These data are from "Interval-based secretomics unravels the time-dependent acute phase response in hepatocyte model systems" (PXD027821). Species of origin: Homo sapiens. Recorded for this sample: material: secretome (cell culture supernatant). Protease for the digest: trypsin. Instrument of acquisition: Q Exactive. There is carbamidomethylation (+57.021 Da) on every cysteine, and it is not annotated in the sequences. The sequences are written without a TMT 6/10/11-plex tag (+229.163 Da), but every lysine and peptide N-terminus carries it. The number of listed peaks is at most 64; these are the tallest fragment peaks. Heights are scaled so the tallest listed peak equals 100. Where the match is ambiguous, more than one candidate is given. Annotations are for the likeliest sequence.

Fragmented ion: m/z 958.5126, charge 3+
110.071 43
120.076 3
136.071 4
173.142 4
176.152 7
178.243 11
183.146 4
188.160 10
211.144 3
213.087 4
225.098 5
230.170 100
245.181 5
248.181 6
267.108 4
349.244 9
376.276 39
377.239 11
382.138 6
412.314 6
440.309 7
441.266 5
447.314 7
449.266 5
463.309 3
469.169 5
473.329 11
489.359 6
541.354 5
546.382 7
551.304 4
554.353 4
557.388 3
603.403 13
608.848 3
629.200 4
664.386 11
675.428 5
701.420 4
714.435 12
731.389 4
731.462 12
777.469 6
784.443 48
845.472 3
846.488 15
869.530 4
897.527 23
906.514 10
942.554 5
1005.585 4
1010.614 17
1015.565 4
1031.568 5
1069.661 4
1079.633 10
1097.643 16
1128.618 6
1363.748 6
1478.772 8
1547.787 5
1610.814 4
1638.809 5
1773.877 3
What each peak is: 376.276 (y1 +K), 489.359 (y2 +L), 245.181 (y2(2+)), 546.382 (y3 +G), 603.403 (y4 +G), 731.462 (y5 +Q), 846.488 (y6 +D), 440.309 (b2 +PL), 541.354 (b3 +T), 784.443 (b5 +QD), 897.527 (b6 +L), 1010.614 (b7 +L), 1097.643 (b8 +S), 1363.748 (b10 +HE), 1478.772 (b11 +D), 1638.809 (b12 +C), 714.435 (y5-NH3), 942.554 (y7-NH3), 1079.633 (b8-H2O), 608.848 (b9-H2O(2+)), 412.314 (a2), 869.530 (a6), 1610.814 (a12), 225.098 (internal SH), 267.108 (internal HE), 382.138 (internal HED), 469.169 (internal SHED), 110.071 (imm(H)), 230.170 (tag ion)
ID: PLTQDLLSHEDCYILDQGGLK (prob. 0.99)
Mods: only the fixed ones | Elemental formula: C121[13C]8H207N29[15N]2O40S | Calculated monoisotopic mass: 2872.5046 Da | Precursor mass error: +3.9 ppm | Bond coverage: 15 of 20 | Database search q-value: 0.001 | Protein: Villin-1 (VIL1, P09327) | Protein positions: 274-294 | Protein's organism: Homo sapiens | Residues the ladder does not order: P1-L2, Q4-D5, H9-E10, Y13-L15